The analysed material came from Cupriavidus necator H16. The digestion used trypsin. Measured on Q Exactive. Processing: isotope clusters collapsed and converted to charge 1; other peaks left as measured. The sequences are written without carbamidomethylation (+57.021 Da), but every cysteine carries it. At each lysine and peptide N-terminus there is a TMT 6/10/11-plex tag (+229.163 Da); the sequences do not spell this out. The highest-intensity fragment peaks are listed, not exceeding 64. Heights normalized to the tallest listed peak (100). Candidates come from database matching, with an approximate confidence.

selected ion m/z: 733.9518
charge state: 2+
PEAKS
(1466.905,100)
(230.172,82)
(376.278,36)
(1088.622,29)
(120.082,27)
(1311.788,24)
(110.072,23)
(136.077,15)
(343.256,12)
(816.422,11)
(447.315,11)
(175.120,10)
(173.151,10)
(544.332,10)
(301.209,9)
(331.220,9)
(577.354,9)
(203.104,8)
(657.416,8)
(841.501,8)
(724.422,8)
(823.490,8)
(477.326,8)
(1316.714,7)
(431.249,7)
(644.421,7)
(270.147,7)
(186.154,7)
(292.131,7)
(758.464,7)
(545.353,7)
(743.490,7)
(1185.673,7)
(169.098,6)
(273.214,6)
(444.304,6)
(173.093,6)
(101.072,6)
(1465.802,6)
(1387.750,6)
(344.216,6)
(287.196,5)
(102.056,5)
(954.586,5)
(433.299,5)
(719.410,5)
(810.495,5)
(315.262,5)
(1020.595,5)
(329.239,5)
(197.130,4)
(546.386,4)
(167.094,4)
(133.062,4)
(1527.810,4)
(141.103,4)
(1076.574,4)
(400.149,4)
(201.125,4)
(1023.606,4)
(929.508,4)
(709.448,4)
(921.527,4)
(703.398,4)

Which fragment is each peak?
120.082 (imm. F), 230.172 (tag ion), 331.220 (b1), 376.278 (y1), 433.299 (y2), 444.304 (b2), 545.353 (b3), 577.354 (y4), 644.421 (b4), 724.422 (y5), 743.490 (b5), 823.490 (y6), 1023.606 (y8), 1466.905 (parent)

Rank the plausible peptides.
TLTVVFGSGK
Confidence: 99%

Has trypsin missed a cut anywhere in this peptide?
None were missed.

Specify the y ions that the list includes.
y1, y2, y4, y5, y6 and y8.